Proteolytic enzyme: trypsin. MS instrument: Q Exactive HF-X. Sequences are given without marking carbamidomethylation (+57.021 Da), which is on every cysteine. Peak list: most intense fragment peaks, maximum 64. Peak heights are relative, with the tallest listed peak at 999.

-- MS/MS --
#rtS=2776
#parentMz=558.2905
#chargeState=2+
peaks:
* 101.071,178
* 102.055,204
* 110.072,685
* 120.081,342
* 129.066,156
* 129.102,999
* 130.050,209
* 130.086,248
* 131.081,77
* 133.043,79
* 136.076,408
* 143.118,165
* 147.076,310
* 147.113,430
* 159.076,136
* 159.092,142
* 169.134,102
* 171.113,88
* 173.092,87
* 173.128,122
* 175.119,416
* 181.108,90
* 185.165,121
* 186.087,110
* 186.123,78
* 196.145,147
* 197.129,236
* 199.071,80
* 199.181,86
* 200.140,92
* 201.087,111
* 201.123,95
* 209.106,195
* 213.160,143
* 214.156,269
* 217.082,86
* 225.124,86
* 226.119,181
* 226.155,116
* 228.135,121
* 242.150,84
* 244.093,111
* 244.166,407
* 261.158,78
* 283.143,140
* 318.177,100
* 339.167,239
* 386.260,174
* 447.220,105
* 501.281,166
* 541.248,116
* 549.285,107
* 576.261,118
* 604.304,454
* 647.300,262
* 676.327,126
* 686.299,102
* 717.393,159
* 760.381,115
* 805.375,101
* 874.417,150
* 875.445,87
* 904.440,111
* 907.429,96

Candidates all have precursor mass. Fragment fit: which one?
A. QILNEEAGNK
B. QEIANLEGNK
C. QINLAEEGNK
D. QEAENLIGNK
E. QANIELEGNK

C, which is QINLAEEGNK. Compare the matched b and y ions: 6 for A, 4 for B, 9 for C, 3 for D and 4 for E.

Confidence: confident
Explained peaks: 101.071 = a(1); 102.055 = imm E; 129.102 = y(1)-H2O; 130.086 = y(1)-NH3; 147.113 = y(1); 214.156 = a(2); 225.124 = b(2)-NH3; 242.150 = b(2); 261.158 = y(2); 318.177 = y(3); 339.167 = b(3)-NH3; 447.220 = y(4); 549.285 = precursor-H2O 2+; 576.261 = y(5); 647.300 = y(6); 760.381 = y(7); 874.417 = y(8)